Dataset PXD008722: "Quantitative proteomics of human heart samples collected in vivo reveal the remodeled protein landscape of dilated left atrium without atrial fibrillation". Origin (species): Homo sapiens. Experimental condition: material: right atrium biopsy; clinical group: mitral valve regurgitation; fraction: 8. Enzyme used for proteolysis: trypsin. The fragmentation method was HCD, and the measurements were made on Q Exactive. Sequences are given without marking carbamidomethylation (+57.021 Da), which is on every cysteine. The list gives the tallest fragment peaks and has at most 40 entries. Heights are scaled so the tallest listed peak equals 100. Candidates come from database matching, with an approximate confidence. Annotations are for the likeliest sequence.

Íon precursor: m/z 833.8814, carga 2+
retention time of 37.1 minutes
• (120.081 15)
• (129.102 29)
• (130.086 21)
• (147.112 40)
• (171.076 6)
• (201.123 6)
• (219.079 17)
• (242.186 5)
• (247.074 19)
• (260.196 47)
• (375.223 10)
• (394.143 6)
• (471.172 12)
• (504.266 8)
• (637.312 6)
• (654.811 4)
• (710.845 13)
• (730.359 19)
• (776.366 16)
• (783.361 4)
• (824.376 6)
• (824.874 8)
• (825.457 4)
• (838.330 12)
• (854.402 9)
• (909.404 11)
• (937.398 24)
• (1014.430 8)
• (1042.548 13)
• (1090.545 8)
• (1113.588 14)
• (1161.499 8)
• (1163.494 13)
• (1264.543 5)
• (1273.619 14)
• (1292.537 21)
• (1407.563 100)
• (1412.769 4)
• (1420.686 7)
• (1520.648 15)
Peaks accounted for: 147.112 -> y1, 260.196 -> y2, 375.223 -> y3, 504.266 -> y4, 730.359 -> y6, 1042.548 -> y9, 1113.588 -> y10, 1273.619 -> y11, 637.312 -> y11++, 1420.686 -> y12, 710.845 -> y12++, 776.366 -> y13++, 247.074 -> b2, 394.143 -> b3, 838.330 -> b7, 937.398 -> b8, 1163.494 -> b10, 1292.537 -> b11, 1407.563 -> b12, 1520.648 -> b13, 129.102 -> y1-H2O, 130.086 -> y1-NH3, 242.186 -> y2-H2O, 219.079 -> a2, 909.404 -> a8, 1264.543 -> a11, 824.874 -> precursor-H2O++, 471.172 -> internal PEED, 120.081 -> imm F
Potential peptides:
1. DMFCAGRVPEEDLK, probability 99%
PTMs: only the fixed ones
Calculated monoisotopic mass: 1665.7491 Da
Explained intensity: 89%
Bonds covered: 11 of 13
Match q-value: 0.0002
Stretches of unproven order: G6-R7, P9-E10